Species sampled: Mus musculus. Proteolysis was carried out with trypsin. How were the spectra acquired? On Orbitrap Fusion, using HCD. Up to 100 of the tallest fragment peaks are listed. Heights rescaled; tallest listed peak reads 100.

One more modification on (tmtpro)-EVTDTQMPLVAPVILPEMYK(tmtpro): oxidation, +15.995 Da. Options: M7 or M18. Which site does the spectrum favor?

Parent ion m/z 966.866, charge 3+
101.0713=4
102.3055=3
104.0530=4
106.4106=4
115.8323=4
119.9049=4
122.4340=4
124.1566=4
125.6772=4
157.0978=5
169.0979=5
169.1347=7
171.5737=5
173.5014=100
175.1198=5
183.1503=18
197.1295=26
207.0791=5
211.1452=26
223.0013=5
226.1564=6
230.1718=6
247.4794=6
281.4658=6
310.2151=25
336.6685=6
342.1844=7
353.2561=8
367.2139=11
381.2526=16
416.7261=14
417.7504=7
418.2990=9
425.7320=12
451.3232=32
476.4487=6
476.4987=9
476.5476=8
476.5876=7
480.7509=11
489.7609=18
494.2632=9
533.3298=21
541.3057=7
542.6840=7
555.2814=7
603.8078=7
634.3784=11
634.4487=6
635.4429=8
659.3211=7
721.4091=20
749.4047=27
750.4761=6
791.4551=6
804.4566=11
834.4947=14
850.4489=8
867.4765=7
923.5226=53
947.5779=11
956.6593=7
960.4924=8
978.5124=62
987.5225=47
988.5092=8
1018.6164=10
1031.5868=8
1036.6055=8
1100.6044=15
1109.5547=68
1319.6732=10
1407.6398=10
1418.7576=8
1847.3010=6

A fit to y5+ at 987.5225, y6+ at 1100.6044 and b7+ at 1109.5547 is obtained with M18 and not with M7. The modification lies on M18, hence (tmtpro)-EVTDTQMPLVAPVILPEM(ox)YK(tmtpro).

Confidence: 0.99
Annotation: 101.07 is Imm-Q; 104.05 is Imm-M; 310.22 is internal-PLV; 342.18 is internal-MPL; 381.25 is internal-PLVA; 451.32 is y1+; 494.26 is y5++; 533.33 is b2+; 634.38 is b3+; 721.41 is a4+; 749.40 is b4+; 850.45 is b5+; 923.52 is y5-CH4SO+; 960.49 is b6-H2O+; 978.51 is b6+; 987.52 is y5+; 1036.61 is y6-CH4SO+; 1100.60 is y6+; 1109.55 is b7+; 1418.76 is b10+